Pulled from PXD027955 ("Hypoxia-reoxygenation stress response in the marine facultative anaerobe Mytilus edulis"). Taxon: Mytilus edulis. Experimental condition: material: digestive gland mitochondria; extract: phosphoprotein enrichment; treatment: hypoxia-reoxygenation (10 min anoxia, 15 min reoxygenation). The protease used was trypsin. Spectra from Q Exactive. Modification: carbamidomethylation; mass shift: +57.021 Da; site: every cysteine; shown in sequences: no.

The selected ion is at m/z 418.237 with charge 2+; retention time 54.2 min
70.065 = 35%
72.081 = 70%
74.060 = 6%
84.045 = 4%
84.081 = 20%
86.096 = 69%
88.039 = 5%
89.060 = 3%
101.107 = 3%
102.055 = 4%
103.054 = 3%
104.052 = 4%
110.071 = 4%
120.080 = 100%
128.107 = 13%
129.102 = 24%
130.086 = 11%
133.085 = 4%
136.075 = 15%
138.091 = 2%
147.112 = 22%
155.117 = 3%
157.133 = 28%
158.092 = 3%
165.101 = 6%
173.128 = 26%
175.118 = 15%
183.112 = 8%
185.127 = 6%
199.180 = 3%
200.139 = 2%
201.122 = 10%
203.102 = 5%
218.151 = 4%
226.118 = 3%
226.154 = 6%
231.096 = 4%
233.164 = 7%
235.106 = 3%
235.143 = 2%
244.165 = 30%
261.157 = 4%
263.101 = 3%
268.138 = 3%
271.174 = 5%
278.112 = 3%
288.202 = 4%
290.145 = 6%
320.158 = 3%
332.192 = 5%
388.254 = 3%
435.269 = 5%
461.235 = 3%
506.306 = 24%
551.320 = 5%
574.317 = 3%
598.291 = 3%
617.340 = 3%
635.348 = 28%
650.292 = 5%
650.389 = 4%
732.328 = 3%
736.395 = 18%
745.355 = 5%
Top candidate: VTEAFLR (confident)
Modified residues: none
Monoisotopic mass: 834.4600 Da
Explained intensity: 57%
Neutral mass: 834.459 Da
Residues the ladder does not order: none
Ion assignments: 72.081 (imm(V)), 74.060 (imm(T)), 84.045 (imm(E-H2O)), 86.096 (imm(L/I)), 102.055 (imm(E)), 120.080 (imm(F)), 158.092 (y1-NH3), 173.128 (a2), 175.118 (y1), 183.112 (b2-H2O), 201.122 (b2), 203.102 (TE-CO internal), 231.096 (TE internal), 233.164 (FL-CO internal), 261.157 (FL internal), 271.174 (y2-NH3), 288.202 (y2), 435.269 (y3), 461.235 (EAFL internal), 506.306 (y4), 617.340 (y5-H2O), 635.348 (y5), 736.395 (y6)